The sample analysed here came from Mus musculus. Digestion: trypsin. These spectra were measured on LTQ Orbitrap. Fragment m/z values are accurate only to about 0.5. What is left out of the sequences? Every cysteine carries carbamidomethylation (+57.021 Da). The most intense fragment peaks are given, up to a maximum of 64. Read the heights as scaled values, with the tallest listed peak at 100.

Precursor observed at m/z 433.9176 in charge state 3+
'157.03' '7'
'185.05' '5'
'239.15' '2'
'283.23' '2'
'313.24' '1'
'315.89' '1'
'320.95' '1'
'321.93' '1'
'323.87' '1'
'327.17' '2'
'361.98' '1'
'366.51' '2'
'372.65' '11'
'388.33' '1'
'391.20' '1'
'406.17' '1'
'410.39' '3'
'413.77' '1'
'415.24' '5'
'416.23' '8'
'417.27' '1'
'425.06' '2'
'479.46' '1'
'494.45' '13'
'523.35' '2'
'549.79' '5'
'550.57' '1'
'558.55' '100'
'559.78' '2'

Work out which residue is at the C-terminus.
Residue: arginine (R).

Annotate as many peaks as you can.
185.05  b2
372.65  y6++ or y9+++
494.45  y8++
558.55  y9++

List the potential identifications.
{"AIQDEIRSVIR": 0.95}

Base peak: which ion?
m/z 558.55 is labelled y9++, which refers to the last 9 residues (QDEIRSVIR), charge 2+.